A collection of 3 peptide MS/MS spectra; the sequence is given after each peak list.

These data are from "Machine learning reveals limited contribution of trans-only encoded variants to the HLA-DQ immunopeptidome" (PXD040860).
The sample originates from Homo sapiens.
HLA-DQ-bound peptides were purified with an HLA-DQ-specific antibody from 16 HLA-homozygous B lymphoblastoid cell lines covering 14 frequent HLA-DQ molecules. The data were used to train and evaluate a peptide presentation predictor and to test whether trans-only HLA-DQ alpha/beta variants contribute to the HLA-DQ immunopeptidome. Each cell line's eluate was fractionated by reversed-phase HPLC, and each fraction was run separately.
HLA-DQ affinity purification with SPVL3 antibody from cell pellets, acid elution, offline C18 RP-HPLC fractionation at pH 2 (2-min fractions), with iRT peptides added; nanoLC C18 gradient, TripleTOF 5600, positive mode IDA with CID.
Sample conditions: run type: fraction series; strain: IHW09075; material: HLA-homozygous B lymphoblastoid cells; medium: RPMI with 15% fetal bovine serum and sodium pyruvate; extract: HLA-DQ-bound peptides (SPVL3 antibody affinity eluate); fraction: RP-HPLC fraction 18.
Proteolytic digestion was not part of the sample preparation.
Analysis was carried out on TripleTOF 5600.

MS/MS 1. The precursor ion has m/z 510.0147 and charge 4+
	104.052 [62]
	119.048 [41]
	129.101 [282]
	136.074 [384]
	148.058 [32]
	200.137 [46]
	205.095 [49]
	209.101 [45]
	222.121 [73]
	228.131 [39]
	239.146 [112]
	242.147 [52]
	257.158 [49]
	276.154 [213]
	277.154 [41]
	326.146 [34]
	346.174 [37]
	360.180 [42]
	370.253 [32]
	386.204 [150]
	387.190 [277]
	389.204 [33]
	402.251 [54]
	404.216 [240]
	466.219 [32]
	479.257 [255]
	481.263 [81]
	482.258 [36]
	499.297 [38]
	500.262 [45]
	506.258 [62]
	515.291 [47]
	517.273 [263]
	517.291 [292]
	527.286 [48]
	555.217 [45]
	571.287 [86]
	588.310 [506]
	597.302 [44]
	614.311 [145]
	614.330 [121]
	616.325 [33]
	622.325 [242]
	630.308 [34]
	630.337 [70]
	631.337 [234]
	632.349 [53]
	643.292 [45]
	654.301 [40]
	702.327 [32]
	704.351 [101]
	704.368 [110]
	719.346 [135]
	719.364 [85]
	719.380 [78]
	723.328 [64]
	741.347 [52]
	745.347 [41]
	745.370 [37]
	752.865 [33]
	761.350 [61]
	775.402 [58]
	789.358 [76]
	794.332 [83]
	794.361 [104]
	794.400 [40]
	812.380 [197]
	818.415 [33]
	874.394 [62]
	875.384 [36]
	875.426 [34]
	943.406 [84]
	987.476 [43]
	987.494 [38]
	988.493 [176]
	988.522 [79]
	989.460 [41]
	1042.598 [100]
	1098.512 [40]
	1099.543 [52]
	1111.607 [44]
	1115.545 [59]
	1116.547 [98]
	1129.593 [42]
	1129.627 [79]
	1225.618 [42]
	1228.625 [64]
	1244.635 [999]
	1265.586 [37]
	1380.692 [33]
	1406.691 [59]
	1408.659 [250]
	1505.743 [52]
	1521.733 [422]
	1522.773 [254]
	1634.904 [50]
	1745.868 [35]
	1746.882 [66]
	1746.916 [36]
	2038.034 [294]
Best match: KQLEDGRTLSDYNIQKE - 0.99
Precursor mass error: +6.0 ppm
Explained intensity: 33%
Cleavages seen: 10 of 16
Order not fixed by the main ion series: K1-Q2, G6-D11
What each peak is: 148.06 y1 | 276.15 y2 | 404.22 y3 | 517.29 y4 | 631.34 y5 | 794.40 y6 | 257.16 b2 | 370.25 b3 | 499.30 b4 | 614.31 b5 | 622.33 b11++ | 1406.69 b12 | 386.20 y3-H2O | 387.19 y3-NH3 | 500.26 y4-NH3 | 389.20 y6-NH3++ | 1521.73 y13-NH3 | 761.35 y13-NH3++ | 239.15 b2-H2O | 481.26 b4-H2O | 482.26 b4-NH3 | 597.30 b5-NH3 | 654.30 b6-NH3 | 1111.61 b10-NH3 | 1225.62 b11-H2O | 136.07 imm. Y | 277.15 y2 isotope | 632.35 y5 isotope

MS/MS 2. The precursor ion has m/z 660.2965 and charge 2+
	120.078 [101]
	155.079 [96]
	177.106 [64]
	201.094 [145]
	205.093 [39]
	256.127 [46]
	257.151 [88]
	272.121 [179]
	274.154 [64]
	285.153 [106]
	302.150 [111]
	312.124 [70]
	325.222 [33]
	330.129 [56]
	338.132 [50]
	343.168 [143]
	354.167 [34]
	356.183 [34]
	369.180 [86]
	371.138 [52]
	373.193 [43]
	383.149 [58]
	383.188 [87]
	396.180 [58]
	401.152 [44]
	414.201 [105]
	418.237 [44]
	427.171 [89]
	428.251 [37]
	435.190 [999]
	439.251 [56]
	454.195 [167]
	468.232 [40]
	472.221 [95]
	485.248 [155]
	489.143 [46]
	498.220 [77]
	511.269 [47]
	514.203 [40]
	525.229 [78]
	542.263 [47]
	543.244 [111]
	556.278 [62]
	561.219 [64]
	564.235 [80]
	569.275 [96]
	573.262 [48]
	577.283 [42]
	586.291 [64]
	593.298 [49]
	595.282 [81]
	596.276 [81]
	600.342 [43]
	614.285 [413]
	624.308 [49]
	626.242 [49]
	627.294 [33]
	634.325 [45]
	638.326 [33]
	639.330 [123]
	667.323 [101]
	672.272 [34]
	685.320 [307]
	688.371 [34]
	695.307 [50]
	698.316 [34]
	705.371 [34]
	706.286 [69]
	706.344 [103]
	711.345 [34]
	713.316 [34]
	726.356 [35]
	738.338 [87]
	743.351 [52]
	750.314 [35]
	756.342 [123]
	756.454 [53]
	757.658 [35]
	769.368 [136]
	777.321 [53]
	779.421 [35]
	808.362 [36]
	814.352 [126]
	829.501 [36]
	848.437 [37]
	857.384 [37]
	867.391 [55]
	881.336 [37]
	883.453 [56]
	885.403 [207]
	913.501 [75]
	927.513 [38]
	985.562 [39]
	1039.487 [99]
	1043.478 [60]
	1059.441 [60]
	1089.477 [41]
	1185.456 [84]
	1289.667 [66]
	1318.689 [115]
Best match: EAEAAAAAAEPGFD - 0.99
Precursor mass error: +8.1 ppm
Explained intensity: 53%
Cleavages seen: 11 of 13
From protein: E3 ubiquitin-protein ligase RNF19B (RNF19B, Q6ZMZ0)
Order not fixed by the main ion series: E1-A2, F13-D14
What each peak is: 338.13 y3 | 435.19 y4 | 564.24 y5 | 706.29 y7 | 777.32 y8 | 201.09 b2 | 330.13 b3 | 401.15 b4 | 472.22 b5 | 543.24 b6 | 614.29 b7 | 685.32 b8 | 756.34 b9 | 885.40 b10 | 1039.49 b12 | 312.12 b3-H2O | 383.15 b4-H2O | 454.20 b5-H2O | 525.23 b6-H2O | 596.28 b7-H2O | 667.32 b8-H2O | 738.34 b9-H2O | 867.39 b10-H2O | 586.29 a7 | 155.08 internal PG | 272.12 internal AEA | 285.15 internal AAAA | 302.15 internal PGF | 343.17 internal AEAA | 369.18 internal AAEP | 120.08 imm. F

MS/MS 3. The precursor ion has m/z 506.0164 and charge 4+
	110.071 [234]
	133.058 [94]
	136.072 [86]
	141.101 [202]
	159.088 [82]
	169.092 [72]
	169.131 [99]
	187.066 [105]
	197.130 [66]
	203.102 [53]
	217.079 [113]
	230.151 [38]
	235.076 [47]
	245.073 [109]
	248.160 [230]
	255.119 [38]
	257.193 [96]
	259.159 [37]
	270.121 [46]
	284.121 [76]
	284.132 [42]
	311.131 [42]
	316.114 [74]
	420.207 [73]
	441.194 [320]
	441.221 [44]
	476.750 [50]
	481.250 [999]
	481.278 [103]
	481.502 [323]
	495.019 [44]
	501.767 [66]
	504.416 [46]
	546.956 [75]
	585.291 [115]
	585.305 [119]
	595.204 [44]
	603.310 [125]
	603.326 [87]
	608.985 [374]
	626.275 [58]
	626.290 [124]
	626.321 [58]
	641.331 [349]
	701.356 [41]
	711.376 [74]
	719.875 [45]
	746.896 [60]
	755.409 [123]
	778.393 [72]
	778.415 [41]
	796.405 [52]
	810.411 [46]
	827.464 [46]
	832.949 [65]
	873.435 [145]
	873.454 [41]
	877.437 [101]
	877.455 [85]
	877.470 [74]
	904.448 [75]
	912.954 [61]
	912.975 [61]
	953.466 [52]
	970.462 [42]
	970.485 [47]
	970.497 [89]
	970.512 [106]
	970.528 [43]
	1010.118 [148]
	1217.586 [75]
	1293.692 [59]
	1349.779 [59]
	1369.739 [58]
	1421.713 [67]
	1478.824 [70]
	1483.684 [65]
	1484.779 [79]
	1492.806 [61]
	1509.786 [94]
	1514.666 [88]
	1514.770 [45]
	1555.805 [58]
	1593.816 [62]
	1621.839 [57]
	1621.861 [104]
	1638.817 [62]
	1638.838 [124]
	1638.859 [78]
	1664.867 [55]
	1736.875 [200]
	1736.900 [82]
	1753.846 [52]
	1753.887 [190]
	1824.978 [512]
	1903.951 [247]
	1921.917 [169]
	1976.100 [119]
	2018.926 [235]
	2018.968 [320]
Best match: VPADEAQARIPYARVNHN - 0.99
Precursor mass error: +6.2 ppm
Explained intensity: 51%
Cleavages seen: 10 of 17
From protein: 5'-3' exonuclease PLD3 (PLD3, Q8IV08)
Order not fixed by the main ion series: Q7-I10, Y12-N16
What each peak is: 133.06 y1 | 270.12 y2 | 873.44 y7 | 970.49 y8 | 719.88 y12++ | 1509.79 y13 | 755.41 y13++ | 1638.84 y14 | 546.96 y14+++ | 1753.89 y15 | 877.44 y15++ | 585.29 y15+++ | 1824.98 y16 | 912.95 y16++ | 608.99 y16+++ | 1921.92 y17 | 641.33 y17+++ | 481.25 y17++++ | 197.13 b2 | 953.47 y8-NH3 | 1421.71 y12-NH3 | 711.38 y12-NH3++ | 1492.81 y13-NH3 | 746.90 y13-NH3++ | 1621.84 y14-NH3 | 1736.88 y15-NH3 | 904.45 y16-NH3++ | 1903.95 y17-H2O | 1293.69 b12-H2O | 810.41 b15-H2O++ | 169.13 a2 | 501.77 prec-NH3++++ | 284.12 internal PAD | 316.11 internal ADE | 110.07 imm. H | 481.50 y17++++ isotope